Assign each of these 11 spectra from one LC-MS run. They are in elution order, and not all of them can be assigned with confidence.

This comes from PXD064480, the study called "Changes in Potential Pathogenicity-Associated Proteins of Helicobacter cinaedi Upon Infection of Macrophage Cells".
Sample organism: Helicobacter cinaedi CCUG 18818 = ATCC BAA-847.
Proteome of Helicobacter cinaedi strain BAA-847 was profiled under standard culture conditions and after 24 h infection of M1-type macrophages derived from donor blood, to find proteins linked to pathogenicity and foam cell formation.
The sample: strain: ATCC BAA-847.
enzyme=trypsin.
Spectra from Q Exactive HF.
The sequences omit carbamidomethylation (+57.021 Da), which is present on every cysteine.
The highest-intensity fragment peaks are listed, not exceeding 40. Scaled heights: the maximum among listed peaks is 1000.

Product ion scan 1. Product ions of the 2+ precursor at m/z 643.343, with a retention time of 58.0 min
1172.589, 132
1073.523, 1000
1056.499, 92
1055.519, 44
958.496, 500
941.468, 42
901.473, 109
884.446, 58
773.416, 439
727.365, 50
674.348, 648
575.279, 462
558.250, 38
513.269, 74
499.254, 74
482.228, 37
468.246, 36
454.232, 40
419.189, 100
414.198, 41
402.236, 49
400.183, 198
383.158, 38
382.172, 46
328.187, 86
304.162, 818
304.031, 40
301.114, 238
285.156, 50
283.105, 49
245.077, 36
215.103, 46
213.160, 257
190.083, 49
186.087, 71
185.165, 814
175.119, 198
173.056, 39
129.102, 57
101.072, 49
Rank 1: unidentified

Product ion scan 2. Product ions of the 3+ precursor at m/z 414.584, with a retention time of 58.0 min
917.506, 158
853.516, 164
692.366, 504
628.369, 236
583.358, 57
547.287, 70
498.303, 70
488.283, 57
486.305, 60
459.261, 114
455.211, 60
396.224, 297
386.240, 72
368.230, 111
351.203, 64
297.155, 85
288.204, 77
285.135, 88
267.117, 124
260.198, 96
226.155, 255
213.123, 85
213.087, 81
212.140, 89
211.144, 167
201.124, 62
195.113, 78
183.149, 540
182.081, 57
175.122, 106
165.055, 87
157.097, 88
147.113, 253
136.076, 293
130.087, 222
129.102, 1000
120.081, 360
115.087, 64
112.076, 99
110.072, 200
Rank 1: IPLPKPSM[+15.9949]TLK with an M+1 precursor
Confidence: highly likely, 90%
Residues the ladder does not order: I1-P2, P4-K5, P6-T9
Explained peaks: 129.102 y1-H2O; 130.087 y1-NH3; 147.113 y1; 183.149 a2; 211.144 b2; 260.198 y2; 459.261 y8^2; 628.369 y6-CH4SO; 692.366 y6; 853.516 y8-CH4SO; 917.506 y8

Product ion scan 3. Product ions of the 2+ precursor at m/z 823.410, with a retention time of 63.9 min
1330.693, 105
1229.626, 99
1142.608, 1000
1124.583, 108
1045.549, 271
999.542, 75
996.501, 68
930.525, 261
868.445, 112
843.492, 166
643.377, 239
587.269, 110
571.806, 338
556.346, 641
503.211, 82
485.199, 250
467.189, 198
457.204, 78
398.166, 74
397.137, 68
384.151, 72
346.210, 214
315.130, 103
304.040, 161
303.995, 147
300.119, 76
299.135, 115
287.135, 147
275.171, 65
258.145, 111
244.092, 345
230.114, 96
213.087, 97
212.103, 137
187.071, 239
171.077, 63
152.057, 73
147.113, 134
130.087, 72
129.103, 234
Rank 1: no peptide assigned

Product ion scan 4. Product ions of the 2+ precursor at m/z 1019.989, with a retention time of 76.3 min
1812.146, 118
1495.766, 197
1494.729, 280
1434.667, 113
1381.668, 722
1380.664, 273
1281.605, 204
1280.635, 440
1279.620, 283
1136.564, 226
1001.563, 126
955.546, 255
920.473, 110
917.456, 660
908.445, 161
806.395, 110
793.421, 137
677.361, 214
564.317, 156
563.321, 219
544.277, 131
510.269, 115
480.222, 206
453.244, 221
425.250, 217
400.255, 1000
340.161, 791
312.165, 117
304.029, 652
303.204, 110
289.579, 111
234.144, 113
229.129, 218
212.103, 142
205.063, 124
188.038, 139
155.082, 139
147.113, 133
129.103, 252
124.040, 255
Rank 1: no reliable match

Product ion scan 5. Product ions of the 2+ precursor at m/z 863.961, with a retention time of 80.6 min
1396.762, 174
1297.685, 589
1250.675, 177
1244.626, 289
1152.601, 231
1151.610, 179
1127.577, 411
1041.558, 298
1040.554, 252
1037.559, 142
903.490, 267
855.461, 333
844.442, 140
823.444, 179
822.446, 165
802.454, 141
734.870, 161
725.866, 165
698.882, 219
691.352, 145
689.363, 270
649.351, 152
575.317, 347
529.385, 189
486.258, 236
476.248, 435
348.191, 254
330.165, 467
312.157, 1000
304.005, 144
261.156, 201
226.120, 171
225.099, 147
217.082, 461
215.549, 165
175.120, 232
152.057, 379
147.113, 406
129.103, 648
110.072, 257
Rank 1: DTIVGLSHTLNVGASNK with an M+1 precursor
Confidence: highly likely, 90%
Residues the ladder does not order: D1-T2, G13-A14
Explained peaks: 110.072 immonium H; 129.103 y1-H2O; 147.113 y1; 217.082 b2; 225.099 internal-SH; 261.156 y2; 312.157 b3-H2O; 330.165 b3; 348.191 y3; 476.248 y5; 486.258 b5; 575.317 y6; 649.351 y13^2; 689.363 y7; 698.882 y14^2; 802.454 y8; 823.444 b8; 903.490 y9; 1037.559 b10; 1040.554 y10; 1041.558 y10 13C; 1127.577 y11; 1151.610 b11; 1250.675 b12; 1297.685 y13; 1396.762 y14

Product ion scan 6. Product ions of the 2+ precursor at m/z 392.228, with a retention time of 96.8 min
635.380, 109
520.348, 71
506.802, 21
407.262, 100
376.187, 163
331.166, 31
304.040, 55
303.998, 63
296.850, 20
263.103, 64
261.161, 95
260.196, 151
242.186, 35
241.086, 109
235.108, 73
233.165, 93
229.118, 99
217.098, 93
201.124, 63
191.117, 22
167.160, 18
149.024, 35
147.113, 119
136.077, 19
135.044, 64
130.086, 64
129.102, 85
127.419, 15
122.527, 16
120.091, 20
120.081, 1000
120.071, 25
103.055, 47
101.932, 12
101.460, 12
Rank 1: none found

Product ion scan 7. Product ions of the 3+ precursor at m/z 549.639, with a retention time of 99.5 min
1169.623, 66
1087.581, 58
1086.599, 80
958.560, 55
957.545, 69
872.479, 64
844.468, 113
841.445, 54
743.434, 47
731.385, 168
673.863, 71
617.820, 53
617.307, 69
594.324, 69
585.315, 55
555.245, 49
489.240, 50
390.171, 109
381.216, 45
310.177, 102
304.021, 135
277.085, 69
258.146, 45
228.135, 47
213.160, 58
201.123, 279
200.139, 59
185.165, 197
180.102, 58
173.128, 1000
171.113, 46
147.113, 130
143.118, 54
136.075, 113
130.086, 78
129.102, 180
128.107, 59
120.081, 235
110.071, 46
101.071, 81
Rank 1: unknown

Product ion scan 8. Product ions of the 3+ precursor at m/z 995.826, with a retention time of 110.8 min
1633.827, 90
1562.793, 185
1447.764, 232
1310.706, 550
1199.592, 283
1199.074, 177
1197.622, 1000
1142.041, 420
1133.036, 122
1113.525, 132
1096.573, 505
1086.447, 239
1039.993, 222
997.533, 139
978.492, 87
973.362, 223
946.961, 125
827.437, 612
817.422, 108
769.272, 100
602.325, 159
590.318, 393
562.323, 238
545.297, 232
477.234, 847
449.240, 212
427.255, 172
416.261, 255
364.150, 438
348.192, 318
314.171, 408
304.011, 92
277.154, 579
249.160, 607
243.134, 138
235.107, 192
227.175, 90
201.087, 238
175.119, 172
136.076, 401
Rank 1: no peptide assigned

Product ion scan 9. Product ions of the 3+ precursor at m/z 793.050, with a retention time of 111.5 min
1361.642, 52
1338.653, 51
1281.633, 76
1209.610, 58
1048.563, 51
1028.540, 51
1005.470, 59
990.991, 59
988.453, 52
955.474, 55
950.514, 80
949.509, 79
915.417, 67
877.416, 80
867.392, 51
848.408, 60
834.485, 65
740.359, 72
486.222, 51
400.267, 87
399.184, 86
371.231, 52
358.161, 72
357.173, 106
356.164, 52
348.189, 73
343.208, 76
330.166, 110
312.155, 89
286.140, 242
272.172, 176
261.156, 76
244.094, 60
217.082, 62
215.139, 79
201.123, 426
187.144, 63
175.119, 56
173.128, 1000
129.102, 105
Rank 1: unidentified

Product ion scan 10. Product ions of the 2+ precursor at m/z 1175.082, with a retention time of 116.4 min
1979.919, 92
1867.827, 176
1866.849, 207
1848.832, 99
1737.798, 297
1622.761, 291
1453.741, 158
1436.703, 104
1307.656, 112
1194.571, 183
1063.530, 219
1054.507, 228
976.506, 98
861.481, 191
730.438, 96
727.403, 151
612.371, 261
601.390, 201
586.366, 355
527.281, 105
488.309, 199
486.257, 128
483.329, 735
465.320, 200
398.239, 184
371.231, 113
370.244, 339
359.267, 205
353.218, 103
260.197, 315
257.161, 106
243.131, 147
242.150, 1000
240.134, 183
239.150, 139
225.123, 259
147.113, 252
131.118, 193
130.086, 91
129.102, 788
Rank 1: not identified

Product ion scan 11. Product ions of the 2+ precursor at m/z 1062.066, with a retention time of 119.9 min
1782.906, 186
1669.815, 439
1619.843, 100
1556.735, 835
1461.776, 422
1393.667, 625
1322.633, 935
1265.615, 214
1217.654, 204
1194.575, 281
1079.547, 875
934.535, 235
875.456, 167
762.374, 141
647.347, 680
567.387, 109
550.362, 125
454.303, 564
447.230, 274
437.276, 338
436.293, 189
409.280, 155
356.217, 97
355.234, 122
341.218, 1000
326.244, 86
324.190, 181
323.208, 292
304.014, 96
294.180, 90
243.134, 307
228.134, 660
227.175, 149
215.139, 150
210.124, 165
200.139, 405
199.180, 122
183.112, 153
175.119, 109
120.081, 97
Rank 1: none found